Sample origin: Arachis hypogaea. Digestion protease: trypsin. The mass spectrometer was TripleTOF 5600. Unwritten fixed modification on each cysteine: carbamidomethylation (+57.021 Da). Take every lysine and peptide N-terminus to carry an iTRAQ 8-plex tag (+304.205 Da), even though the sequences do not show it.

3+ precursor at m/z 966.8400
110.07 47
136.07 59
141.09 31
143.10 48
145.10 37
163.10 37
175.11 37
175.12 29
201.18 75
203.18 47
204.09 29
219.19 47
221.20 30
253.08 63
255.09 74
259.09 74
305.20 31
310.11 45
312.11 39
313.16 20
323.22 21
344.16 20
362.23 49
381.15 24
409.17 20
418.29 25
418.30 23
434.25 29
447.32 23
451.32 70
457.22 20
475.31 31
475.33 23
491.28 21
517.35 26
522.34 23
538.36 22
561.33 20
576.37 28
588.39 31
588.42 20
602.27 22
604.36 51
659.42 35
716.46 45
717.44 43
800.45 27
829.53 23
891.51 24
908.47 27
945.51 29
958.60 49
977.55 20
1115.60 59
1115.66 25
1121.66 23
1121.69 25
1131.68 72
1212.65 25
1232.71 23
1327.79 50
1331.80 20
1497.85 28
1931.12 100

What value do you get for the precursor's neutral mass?
It comes to 2897.498 Da, via (m/z − 1.00728) × 3.

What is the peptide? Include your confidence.
GLIAGIEYPLLAEHMADFMAK
Estimated confidence: high
Other contenders: none close

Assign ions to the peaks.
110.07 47 imm(H)
136.07 59 imm(Y)
141.09 31 n/a
143.10 48 n/a
145.10 37 n/a
163.10 37 n/a
175.11 37 n/a
175.12 29 n/a
201.18 75 n/a
203.18 47 n/a
204.09 29 n/a
219.19 47 n/a
221.20 30 n/a
253.08 63 n/a
255.09 74 n/a
259.09 74 n/a
305.20 31 n/a
310.11 45 n/a
312.11 39 n/a
313.16 20 n/a
323.22 21 n/a
344.16 20 n/a
362.23 49 b1
381.15 24 n/a
409.17 20 n/a
418.29 25 n/a
418.30 23 n/a
434.25 29 n/a
447.32 23 a2
451.32 70 y1
457.22 20 n/a
475.31 31 b2
475.33 23 n/a
491.28 21 n/a
517.35 26 n/a
522.34 23 n/a
538.36 22 n/a
561.33 20 n/a
576.37 28 n/a
588.39 31 b3
588.42 20 n/a
602.27 22 n/a
604.36 51 n/a
659.42 35 n/a
716.46 45 b5
717.44 43 n/a
800.45 27 y4
829.53 23 b6
891.51 24 b14^2+
908.47 27 n/a
945.51 29 n/a
958.60 49 b7
977.55 20 n/a
1115.60 59 n/a
1115.66 25 n/a
1121.66 23 b8
1121.69 25 n/a
1131.68 72 n/a
1212.65 25 y19^2+
1232.71 23 n/a
1327.79 50 n/a
1331.80 20 b10
1497.85 28 n/a
1931.12 100 n/a

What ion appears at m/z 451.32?
m/z 451.32 is due to y1, that is, the last residue (K), charge 1+.

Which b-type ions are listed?
b1, b2, b3, b5, b6, b7, b8, b10 and b14.